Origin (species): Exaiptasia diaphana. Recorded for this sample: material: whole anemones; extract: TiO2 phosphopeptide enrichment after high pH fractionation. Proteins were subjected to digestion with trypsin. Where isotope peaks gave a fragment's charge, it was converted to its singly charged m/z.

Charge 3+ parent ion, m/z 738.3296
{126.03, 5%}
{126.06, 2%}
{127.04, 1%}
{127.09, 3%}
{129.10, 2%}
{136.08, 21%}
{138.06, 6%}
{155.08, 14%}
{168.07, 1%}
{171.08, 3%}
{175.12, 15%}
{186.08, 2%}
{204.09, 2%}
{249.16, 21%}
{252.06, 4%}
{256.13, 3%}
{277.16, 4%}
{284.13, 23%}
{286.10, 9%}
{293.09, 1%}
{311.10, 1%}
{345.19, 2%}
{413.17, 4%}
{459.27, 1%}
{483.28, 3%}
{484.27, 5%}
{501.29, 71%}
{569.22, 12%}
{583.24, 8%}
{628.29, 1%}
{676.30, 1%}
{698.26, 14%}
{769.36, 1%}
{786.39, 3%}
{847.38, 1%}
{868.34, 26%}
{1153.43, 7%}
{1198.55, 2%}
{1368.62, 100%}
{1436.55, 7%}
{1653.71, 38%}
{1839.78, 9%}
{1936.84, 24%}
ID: YIPGEP(ox)GDP(ox)GP(ox)P(ox)GEP(ox)GDP(ox)GRR
Posterior probability: 35%
Competing matches: -
Observed mass: 2211.967 Da
Ion assignments:
{126.03, 5%} ?
{126.06, 2%} ?
{127.04, 1%} ?
{127.09, 3%} internal PG-CO
{129.10, 2%} ?
{136.08, 21%} Imm-Y
{138.06, 6%} ?
{155.08, 14%} internal PG
{168.07, 1%} ?
{171.08, 3%} internal P(ox)G
{175.12, 15%} y1
{186.08, 2%} ?
{204.09, 2%} ?
{249.16, 21%} a2
{252.06, 4%} ?
{256.13, 3%} ?
{277.16, 4%} b2
{284.13, 23%} internal PGE
{286.10, 9%} internal P(ox)GD
{293.09, 1%} ?
{311.10, 1%} ?
{345.19, 2%} ?
{413.17, 4%} internal P(ox)P(ox)GE
{459.27, 1%} ?
{483.28, 3%} y4-H2O
{484.27, 5%} y4-NH3
{501.29, 71%} y4
{569.22, 12%} internal PGEP(ox)GD
{583.24, 8%} internal P(ox)GP(ox)P(ox)GE
{628.29, 1%} y12^2
{676.30, 1%} y13-NH3^2
{698.26, 14%} ?
{769.36, 1%} y7-NH3
{786.39, 3%} y7
{847.38, 1%} ?
{868.34, 26%} ?
{1153.43, 7%} ?
{1198.55, 2%} y11
{1368.62, 100%} y13
{1436.55, 7%} ?
{1653.71, 38%} y16
{1839.78, 9%} y18
{1936.84, 24%} y19